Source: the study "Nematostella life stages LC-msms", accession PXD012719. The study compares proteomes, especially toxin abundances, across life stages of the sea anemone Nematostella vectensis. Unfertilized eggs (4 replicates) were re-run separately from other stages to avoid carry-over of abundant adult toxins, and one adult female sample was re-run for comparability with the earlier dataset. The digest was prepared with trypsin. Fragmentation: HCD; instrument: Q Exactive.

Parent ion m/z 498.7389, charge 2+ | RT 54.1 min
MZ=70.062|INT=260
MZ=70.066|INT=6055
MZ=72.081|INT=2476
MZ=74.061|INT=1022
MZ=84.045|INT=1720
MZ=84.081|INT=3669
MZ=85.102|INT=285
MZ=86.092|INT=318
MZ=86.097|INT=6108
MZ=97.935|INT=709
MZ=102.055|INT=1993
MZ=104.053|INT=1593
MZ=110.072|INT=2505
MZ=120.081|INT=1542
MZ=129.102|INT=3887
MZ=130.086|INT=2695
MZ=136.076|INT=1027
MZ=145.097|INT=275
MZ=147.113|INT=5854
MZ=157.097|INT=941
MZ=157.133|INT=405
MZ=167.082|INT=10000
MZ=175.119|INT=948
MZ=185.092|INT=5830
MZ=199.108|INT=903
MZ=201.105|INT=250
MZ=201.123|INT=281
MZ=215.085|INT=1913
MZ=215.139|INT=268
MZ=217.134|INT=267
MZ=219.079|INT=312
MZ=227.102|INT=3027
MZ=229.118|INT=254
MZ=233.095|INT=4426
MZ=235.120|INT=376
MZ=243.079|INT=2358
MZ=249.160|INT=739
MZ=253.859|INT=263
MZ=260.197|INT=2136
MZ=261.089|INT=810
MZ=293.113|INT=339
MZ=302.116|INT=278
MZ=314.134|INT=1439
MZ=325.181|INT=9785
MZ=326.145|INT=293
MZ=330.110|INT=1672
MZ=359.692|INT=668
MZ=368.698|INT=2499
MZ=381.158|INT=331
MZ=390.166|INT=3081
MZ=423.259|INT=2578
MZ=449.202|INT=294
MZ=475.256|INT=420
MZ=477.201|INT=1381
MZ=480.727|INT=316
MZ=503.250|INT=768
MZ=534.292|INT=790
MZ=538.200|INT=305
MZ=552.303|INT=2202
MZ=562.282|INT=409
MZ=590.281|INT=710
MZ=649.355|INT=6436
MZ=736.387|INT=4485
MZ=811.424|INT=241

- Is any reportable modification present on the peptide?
  The answer is no.

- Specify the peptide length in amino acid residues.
  8 residues long.

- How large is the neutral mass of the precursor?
  It is 995.463 Da, since (m/z − 1.00728) × 2 gives that value.

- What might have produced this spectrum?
  EMSPEYIK
Posterior probability: 0.99

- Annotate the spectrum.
  70.066 P immonium, 84.045 E-H2O immonium, 84.081 K-NH3 immonium, 86.097 L/I immonium, 102.055 a1, 104.053 M immonium, 129.102 y1-H2O, 130.086 y1-NH3, 136.076 Y immonium, 147.113 y1, 157.097 int. SP-CO, 167.082 int. SP-H2O, 185.092 int. SP, 199.108 int. PE-CO, 219.079 int. MS, 227.102 int. PE, 233.095 a2, 243.079 b2-H2O, 260.197 y2, 261.089 b2, 293.113 int. EY, 314.134 int. SPE, 325.181 y5²⁺, 330.110 b3-H2O, 359.692 y6-H2O²⁺, 368.698 y6²⁺, 390.166 int. PEY, 423.259 y3, 477.201 int. SPEY, 503.250 int. PEYI, 534.292 y4-H2O, 552.303 y4, 649.355 y5, 736.387 y6

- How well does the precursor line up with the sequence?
  That is an error of -0.1 ppm, since the calculated m/z is 498.7390.